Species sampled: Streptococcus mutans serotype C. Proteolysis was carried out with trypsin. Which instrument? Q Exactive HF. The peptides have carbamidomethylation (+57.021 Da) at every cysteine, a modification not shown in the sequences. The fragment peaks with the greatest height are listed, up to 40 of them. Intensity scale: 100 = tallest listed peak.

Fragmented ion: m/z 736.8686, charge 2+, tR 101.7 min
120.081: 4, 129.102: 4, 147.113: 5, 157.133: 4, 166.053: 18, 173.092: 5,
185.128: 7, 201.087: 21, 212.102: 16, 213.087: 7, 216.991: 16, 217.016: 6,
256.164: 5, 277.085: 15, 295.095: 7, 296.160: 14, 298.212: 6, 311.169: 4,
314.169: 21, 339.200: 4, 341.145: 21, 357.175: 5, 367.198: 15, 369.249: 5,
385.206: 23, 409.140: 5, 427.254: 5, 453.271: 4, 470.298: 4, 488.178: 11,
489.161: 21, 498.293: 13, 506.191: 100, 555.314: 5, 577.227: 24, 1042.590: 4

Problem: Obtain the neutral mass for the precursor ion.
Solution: From (m/z − 1.00728) × 2 we get 1471.723 Da.

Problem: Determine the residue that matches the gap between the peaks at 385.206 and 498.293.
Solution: The distance between the peaks is 113.087, which fits the residue mass of leucine or isoleucine (L/I), 113.084.

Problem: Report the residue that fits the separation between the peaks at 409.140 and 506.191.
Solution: The gap is 97.051, which matches proline (P), residue mass 97.053.

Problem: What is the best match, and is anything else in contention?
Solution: EALALLGVEAPNEM[+15.9949]
Certainty: high

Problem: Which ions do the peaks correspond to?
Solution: y1 = 166.053 | y2 = 295.095 | y3 = 409.140 | y4 = 506.191 | y5 = 577.227 | b2 = 201.087 | b3 = 314.169 | b4 = 385.206 | b5 = 498.293 | y2-H2O = 277.085 | y4-H2O = 488.178 | y4-NH3 = 489.161 | b3-H2O = 296.160 | b4-H2O = 367.198 | a2 = 173.092 | a5 = 470.298 | int AL-CO = 157.133 | int AL = 185.128 | int PN = 212.102 | int ALA = 256.164 | int LAL = 298.212 | int PNE = 341.145 | int GVEA = 357.175 | int ALAL = 369.249

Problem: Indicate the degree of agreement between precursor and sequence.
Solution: We calculate m/z 736.8687, so the error is -0.1 ppm.

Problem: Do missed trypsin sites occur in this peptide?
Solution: No missed sites.

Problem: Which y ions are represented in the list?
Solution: y1, y2, y3, y4 and y5.